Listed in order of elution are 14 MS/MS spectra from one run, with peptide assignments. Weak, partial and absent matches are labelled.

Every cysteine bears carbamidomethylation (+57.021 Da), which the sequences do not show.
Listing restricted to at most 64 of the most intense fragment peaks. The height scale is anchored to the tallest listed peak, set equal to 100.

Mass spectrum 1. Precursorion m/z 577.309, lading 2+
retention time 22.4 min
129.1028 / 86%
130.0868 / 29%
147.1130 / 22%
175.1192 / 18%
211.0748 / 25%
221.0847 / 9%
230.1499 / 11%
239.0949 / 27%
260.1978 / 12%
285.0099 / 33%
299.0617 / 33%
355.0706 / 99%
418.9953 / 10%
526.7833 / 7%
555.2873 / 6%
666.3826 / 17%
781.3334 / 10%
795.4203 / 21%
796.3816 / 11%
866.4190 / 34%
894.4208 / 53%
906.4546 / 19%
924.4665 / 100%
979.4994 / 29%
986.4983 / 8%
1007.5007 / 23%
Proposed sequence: TKEEAEAIIK with a sodium ion in place of a proton (+21.982 Da) (unlocalised)
Probability correct: 90%
Also possible: none close
Fragment assignments: 129.1028 = y1-H2O, 130.0868 = y1-NH3, 147.1130 = y1, 230.1499 = b2, 260.1978 = y2, 526.7833 = y9²⁺, 666.3826 = y6, 781.3334 = b7, 795.4203 = y7, 866.4190 = a8, 894.4208 = b8, 906.4546 = y8-H2O, 924.4665 = y8, 1007.5007 = b9

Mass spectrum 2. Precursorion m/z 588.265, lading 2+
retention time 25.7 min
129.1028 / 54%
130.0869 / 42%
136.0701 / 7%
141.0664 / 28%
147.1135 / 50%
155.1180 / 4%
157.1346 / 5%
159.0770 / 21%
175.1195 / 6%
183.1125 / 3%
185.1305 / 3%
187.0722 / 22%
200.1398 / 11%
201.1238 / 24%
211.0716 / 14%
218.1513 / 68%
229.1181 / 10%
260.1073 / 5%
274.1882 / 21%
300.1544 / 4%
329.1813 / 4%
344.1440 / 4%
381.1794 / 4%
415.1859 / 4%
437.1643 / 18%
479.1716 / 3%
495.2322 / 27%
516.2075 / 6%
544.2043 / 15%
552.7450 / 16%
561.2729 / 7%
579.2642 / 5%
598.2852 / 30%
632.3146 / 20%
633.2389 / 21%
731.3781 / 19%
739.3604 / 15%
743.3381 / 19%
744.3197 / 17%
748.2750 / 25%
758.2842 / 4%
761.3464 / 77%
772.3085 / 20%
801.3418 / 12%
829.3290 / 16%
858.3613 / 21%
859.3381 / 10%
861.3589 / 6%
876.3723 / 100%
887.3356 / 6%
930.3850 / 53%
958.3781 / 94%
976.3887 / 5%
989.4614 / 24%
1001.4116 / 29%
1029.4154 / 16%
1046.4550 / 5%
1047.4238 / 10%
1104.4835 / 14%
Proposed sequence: no peptide assigned

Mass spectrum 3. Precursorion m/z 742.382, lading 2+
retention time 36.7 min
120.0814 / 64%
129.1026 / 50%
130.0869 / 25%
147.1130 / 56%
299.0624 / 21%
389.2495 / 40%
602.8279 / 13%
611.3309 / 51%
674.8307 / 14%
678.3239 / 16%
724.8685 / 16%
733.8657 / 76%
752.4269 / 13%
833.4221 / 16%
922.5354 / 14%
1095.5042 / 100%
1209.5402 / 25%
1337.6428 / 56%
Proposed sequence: FDNNAAVLIDNKK and a sodium ion in place of a proton (+21.982 Da), position not fixed by the fragments
Probability correct: 90%
Also possible: none close
Fragment assignments: 120.0814 = immonium F, 129.1026 = y1-H2O, 130.0869 = y1-NH3, 147.1130 = y1, 389.2495 = y3, 611.3309 = y11²⁺, 733.8657 = p-NH3²⁺, 752.4269 = y6, 922.5354 = y8, 1095.5042 = b10, 1209.5402 = b11, 1337.6428 = b12

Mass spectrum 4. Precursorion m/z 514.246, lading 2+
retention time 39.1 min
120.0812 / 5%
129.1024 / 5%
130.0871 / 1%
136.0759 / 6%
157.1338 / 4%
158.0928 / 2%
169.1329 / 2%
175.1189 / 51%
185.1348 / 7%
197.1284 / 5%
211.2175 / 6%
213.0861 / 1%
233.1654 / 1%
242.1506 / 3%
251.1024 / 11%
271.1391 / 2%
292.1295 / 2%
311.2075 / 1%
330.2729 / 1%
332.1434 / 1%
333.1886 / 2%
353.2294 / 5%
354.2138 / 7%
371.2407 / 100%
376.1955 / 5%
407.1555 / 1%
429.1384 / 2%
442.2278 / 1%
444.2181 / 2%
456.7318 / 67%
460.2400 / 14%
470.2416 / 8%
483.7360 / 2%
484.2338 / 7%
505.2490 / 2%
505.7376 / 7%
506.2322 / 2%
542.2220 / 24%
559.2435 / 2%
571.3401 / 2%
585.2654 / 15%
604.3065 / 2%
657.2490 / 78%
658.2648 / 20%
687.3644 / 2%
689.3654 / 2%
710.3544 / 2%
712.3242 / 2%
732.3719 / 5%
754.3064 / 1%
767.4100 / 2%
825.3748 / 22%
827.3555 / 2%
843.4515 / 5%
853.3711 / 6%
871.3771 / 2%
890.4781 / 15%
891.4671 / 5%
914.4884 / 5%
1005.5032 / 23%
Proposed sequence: DYQLDPVR with a sodium ion in place of a proton (+21.982 Da) (unlocalised)
Probability correct: 90%
Also possible: none close
Fragment assignments: 136.0759 = immonium Y, 158.0928 = y1-NH3, 169.1329 = internal PV-CO, 175.1189 = y1, 197.1284 = internal PV, 213.0861 = internal DP, 242.1506 = internal QL, 292.1295 = internal YQ, 353.2294 = y3-H2O, 354.2138 = y3-NH3, 371.2407 = y3, 429.1384 = b3, 542.2220 = b4, 657.2490 = b5, 754.3064 = b6, 825.3748 = a7, 853.3711 = b7, 890.4781 = y7

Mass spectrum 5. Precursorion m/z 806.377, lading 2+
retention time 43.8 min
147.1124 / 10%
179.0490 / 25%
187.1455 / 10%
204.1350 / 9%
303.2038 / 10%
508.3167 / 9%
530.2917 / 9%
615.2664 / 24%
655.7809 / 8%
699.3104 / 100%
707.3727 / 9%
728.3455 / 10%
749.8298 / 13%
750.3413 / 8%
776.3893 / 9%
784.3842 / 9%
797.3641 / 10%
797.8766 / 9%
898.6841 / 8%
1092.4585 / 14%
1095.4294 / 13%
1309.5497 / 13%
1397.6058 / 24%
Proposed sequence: ITPAHDFNDFEVGK, carrying a sodium ion in place of a proton (+21.982 Da) at an undetermined site
Probability correct: 90%
Also possible: none close
Fragment assignments: 147.1124 = y1, 187.1455 = a2, 204.1350 = y2, 303.2038 = y3, 615.2664 = y10²⁺, 699.3104 = y12²⁺, 749.8298 = y13²⁺, 797.3641 = p-H2O²⁺, 1092.4585 = y9, 1309.5497 = b11, 1397.6058 = y12

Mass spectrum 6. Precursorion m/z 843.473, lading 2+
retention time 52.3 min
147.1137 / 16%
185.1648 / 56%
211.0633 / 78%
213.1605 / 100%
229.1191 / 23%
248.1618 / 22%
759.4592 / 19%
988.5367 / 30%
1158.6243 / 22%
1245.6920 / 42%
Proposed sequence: VIVESGLNN[+0.9840]GELIVTK
Probability correct: 80%
Also possible: VIVESGLN[+0.9840]NGELIVTK (confidence 5%)
Fragment assignments under the best match: 147.1137 = y1, 185.1648 = a2, 213.1605 = b2, 229.1191 = internal VE, 248.1618 = y2, 759.4592 = y7, 988.5367 = y9

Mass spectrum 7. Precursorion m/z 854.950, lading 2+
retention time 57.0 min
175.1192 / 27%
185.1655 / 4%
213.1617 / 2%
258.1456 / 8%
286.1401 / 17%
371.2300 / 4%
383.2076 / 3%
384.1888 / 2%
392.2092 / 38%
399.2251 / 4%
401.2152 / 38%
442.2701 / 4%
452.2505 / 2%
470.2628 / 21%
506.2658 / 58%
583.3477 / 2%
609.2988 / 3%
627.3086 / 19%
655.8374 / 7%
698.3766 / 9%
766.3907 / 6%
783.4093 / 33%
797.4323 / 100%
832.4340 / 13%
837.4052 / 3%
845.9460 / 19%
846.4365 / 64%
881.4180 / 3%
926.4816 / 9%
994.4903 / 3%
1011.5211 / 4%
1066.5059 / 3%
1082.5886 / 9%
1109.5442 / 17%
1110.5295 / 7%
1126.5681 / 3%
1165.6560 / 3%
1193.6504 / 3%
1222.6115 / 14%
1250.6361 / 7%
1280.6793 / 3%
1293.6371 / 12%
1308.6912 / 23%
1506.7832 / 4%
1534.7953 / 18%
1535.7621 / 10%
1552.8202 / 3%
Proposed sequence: N[+0.9840]GLLAIDLDRPEPER
Probability correct: 99%
Also possible: none close
Explained intensity: 85% | Bonds covered: 10 of 14
Fragment assignments: 175.1192 = y1, 258.1456 = a3, 286.1401 = b3, 371.2300 = a4, 383.2076 = y3-H2O, 384.1888 = y3-NH3, 399.2251 = b4, 401.2152 = y3, 442.2701 = a5, 452.2505 = b5-H2O, 470.2628 = b5, 506.2658 = y8²⁺, 583.3477 = b6, 609.2988 = y5-H2O, 627.3086 = y5, 655.8374 = y11²⁺, 698.3766 = b7, 766.3907 = y6-NH3, 783.4093 = y6, 797.4323 = y14²⁺, 845.9460 = p-H2O²⁺, 846.4365 = p-NH3²⁺, 881.4180 = y7-NH3, 926.4816 = b9, 994.4903 = y8-NH3, 1011.5211 = y8, 1082.5886 = b10, 1109.5442 = y9-NH3, 1126.5681 = y9, 1222.6115 = y10-NH3, 1280.6793 = a12, 1293.6371 = y11-NH3, 1308.6912 = b12, 1506.7832 = a14, 1534.7953 = b14

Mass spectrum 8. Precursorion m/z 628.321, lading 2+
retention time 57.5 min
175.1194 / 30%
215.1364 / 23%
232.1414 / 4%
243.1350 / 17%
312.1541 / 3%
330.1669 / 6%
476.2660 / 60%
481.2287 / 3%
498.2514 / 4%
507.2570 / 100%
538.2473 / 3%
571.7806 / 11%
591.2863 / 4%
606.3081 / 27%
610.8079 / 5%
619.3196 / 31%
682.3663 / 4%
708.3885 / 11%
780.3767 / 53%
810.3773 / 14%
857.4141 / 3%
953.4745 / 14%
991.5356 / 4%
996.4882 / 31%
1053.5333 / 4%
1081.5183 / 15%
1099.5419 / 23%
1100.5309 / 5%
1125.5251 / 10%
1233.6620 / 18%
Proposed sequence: no confident match

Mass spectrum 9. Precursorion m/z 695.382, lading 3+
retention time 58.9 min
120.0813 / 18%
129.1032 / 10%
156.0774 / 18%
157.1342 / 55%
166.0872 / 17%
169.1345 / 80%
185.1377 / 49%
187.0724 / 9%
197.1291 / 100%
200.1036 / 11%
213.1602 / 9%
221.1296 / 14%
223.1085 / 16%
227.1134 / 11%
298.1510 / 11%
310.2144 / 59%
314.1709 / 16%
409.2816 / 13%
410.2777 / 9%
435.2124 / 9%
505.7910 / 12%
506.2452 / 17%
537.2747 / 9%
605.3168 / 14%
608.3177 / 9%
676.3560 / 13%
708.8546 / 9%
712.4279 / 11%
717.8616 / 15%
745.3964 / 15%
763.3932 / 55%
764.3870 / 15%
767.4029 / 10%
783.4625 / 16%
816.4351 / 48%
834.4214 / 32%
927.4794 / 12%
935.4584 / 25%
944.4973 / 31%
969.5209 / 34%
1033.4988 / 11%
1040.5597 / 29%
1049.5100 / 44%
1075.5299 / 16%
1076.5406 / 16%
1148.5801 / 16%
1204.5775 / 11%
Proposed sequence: AGIPVIVGTGAVNTASAVAHAAH
Probability correct: 99%
Also possible: none close
Explained intensity: 38% | Bonds covered: 14 of 22
Fragment assignments: 156.0774 = y1, 227.1134 = y2, 298.1510 = y3, 310.2144 = internal IPV, 409.2816 = internal PVIV, 435.2124 = y4, 506.2452 = y5, 605.3168 = y6, 676.3560 = y7, 708.8546 = y16-H2O²⁺, 717.8616 = y16²⁺, 763.3932 = y8, 767.4029 = y17²⁺, 834.4214 = y9, 935.4584 = y10, 969.5209 = y21-H2O²⁺, 1049.5100 = y11, 1148.5801 = y12

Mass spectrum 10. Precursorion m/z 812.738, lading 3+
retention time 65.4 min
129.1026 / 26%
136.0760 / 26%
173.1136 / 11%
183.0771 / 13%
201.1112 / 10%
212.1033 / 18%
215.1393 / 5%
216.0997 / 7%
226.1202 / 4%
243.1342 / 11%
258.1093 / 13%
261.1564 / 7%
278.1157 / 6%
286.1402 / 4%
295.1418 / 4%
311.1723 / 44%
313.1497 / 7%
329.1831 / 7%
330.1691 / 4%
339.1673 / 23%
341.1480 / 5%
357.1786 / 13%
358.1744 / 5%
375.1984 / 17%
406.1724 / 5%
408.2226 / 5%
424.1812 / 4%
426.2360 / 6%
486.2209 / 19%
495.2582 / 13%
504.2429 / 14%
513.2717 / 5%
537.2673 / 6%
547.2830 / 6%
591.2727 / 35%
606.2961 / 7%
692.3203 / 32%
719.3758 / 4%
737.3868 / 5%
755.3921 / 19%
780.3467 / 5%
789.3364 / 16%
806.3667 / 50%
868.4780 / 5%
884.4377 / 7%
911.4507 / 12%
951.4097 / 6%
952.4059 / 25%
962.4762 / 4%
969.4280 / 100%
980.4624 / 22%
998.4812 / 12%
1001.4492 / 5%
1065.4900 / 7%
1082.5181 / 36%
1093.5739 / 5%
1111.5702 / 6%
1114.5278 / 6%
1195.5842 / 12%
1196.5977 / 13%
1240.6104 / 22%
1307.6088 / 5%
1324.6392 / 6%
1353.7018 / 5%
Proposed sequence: EAGVEPNTLSIELLYNTSENNK as its M+1 isotope
Probability correct: 99%
Also possible: none close
Explained intensity: 80% | Bonds covered: 15 of 21
Fragment assignments: 129.1026 = y1-H2O, 136.0760 = immonium Y, 183.0771 = b2-H2O, 212.1033 = internal PN, 215.1393 = internal TL, 216.0997 = internal NT, 243.1342 = internal IE, 258.1093 = b3, 261.1564 = y2, 278.1157 = internal YN, 286.1402 = internal GVE, 295.1418 = internal PNT-H2O, 313.1497 = internal PNT, 329.1831 = a4, 330.1691 = internal SIE, 339.1673 = b4-H2O, 341.1480 = internal EPN, 357.1786 = b4, 358.1744 = y3-NH3, 375.1984 = y3, 426.2360 = internal PNTL, 486.2209 = b5, 504.2429 = y4, 513.2717 = internal PNTLS, 591.2727 = y5, 692.3203 = y6, 719.3758 = y12²⁺, 780.3467 = b8-H2O, 789.3364 = y7-NH3, 806.3667 = y7, 911.4507 = b9, 951.4097 = y8-H2O, 952.4059 = y8-NH3, 969.4280 = y8, 980.4624 = b10-H2O, 998.4812 = b10, 1065.4900 = y9-NH3, 1082.5181 = y9, 1111.5702 = b11, 1195.5842 = y10, 1196.5977 = y10 iso1, 1240.6104 = b12, 1307.6088 = y11-NH3, 1324.6392 = y11, 1353.7018 = b13

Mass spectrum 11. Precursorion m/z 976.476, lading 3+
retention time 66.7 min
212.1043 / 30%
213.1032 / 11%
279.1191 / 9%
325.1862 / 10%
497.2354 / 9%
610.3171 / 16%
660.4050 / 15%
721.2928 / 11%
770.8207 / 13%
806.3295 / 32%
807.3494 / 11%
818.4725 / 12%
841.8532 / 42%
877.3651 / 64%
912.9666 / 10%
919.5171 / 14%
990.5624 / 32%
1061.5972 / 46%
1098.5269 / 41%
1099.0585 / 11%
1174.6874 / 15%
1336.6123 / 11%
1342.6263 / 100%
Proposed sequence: WASCNIFSTQDHAAAAIAATGTPVFAVK with a sodium ion in place of a proton (+21.982 Da) (unlocalised)
Probability correct: 40%
Also possible: none close
Fragment assignments: 660.4050 = y6, 770.8207 = b13²⁺, 806.3295 = b14²⁺, 818.4725 = y8, 841.8532 = b15²⁺, 877.3651 = b16²⁺, 919.5171 = y9, 990.5624 = y10, 1061.5972 = y11, 1174.6874 = y12

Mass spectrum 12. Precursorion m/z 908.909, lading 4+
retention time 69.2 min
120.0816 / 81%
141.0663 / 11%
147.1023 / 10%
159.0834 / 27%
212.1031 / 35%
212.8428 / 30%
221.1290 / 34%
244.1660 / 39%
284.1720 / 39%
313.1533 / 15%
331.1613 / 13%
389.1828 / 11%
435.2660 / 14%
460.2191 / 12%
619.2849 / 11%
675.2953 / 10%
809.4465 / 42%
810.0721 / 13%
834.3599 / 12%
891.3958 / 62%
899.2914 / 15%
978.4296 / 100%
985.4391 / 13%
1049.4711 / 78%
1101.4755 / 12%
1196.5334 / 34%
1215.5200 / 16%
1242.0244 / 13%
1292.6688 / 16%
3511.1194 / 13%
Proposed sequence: GTATFSDTANAISQAHDFWLDDAFASGGSAGYDHK as its M+1 isotope
Probability correct: 90%
Also possible: none close
Explained intensity: 60% | Bonds covered: 8 of 34
Fragment assignments: 120.0816 = immonium F, 141.0663 = b2-H2O, 212.1031 = b3-H2O, 284.1720 = y2, 313.1533 = b4-H2O, 331.1613 = b4, 389.1828 = y7²⁺, 460.2191 = b5-H2O, 619.2849 = y5, 891.3958 = y9, 978.4296 = y10, 1049.4711 = y11, 1196.5334 = y12

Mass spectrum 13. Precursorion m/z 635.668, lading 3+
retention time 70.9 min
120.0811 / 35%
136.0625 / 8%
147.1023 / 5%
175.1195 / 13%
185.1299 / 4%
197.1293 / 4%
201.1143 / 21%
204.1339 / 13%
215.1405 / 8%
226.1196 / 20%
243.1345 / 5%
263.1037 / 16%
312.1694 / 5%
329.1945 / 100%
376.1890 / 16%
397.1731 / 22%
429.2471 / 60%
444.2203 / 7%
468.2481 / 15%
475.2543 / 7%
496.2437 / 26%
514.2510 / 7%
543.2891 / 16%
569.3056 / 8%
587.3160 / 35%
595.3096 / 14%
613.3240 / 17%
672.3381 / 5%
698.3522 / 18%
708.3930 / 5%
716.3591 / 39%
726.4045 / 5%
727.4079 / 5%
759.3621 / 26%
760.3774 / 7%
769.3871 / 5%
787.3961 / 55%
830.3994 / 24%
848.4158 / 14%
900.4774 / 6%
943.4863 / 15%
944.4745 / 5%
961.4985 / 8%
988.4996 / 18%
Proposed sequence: LSSDQFGLLLASEVDPGR as its M+1 isotope
Probability correct: 99%
Also possible: none close
Explained intensity: 35% | Bonds covered: 9 of 17
Fragment assignments: 120.0811 = immonium F, 175.1195 = y1, 312.1694 = y3-NH3, 329.1945 = y3, 444.2203 = y4, 543.2891 = y5, 672.3381 = y6, 759.3621 = y7, 830.3994 = y8, 848.4158 = b8, 943.4863 = y9, 944.4745 = b9-NH3, 961.4985 = b9

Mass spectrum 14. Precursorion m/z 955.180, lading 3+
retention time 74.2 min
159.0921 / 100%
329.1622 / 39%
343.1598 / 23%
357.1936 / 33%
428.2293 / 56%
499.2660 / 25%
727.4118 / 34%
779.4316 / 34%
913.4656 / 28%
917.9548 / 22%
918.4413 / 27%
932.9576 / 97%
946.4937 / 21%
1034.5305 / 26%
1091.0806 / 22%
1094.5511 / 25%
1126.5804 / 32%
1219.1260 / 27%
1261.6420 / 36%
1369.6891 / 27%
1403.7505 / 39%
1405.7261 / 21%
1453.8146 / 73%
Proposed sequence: KTGDIIMTSSVAGVVPVIWEPIYTASK as its M+1 isotope
Probability correct: 60%
Also possible: none close
Fragment assignments: 159.0921 = immonium W, 779.4316 = y7, 1034.5305 = b10, 1091.0806 = b21²⁺, 1094.5511 = y9, 1261.6420 = b13, 1403.7505 = y12

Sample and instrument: Species sampled: Brucella abortus. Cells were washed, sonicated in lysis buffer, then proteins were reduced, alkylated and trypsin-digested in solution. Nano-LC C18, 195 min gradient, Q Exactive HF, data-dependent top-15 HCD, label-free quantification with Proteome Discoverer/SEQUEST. Sample details: strain: 104-M; material: cells. Protease: trypsin.